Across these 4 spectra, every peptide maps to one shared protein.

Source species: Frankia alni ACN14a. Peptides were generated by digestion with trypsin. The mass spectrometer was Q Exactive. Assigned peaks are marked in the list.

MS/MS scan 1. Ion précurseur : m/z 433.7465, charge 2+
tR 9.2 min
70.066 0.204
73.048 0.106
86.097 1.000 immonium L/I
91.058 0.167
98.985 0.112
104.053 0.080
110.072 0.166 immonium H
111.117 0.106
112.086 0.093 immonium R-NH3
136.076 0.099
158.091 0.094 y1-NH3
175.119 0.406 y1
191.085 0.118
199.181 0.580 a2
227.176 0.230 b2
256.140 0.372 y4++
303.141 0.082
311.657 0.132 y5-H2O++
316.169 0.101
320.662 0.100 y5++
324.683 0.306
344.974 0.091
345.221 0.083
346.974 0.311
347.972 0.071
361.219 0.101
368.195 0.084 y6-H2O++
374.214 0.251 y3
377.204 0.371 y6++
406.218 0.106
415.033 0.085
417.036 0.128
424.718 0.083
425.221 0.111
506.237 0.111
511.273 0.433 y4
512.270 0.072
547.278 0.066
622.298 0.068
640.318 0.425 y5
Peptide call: ILEHAQR
Confidence: 0.99

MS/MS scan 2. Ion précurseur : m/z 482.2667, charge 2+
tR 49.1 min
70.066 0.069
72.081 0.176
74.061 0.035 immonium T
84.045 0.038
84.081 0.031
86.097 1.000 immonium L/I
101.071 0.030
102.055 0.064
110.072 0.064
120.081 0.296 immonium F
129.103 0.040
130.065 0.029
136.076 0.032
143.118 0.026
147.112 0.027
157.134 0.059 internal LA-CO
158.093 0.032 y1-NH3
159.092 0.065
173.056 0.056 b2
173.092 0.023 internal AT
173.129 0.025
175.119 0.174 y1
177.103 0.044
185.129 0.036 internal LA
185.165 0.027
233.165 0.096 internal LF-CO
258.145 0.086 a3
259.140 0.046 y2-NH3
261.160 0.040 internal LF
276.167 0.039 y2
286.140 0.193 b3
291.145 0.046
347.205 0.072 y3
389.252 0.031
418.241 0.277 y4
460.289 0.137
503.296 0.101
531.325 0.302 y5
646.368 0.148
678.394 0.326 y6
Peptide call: DGLFLAATR
Confidence: 0.99

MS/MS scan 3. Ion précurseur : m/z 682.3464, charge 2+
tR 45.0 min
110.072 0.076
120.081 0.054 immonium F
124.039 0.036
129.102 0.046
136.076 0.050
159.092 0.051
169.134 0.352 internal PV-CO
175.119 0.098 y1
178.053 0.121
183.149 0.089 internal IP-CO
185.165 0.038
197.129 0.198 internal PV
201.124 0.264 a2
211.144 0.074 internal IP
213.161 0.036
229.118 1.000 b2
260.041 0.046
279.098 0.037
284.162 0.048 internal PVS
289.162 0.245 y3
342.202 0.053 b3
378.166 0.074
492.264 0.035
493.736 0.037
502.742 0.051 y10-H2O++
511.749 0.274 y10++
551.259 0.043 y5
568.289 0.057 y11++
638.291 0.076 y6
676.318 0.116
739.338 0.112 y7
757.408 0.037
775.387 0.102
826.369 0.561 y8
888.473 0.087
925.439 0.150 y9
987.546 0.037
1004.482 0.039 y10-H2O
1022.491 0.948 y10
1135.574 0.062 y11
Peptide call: VEIPVSTSFDGGR
Confidence: 0.99

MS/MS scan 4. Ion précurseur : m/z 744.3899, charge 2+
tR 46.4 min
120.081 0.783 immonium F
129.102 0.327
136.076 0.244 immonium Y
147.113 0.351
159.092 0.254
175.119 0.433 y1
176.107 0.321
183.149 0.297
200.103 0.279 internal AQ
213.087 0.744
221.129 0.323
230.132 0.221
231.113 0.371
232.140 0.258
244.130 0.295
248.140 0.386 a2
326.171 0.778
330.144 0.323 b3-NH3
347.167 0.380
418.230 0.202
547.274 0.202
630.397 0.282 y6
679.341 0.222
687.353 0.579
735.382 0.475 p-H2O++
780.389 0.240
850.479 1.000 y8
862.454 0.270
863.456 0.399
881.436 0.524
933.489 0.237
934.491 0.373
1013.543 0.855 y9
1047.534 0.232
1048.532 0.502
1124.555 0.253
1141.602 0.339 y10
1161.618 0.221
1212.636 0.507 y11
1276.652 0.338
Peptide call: QFAQYGYAAITVR
Confidence: 0.90
Likely co-fragmented peptide: LPDLNATTIEAAEK [z=2] - 147.113: y1, 326.171: b3, 418.230: y4, 547.274: y5, 862.454: y8, 933.489: y9, 1047.534: y10

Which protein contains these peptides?
TetR-family transcriptional regulator (FRAAL5462, Q0REL3).

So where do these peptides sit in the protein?
ILEHAQR (19-25), QFAQYGYAAITVR (26-38), DGLFLAATR (59-67), VEIPVSTSFDGGR (68-80).

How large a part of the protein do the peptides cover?
covered=42; length=192 residues; coverage=22%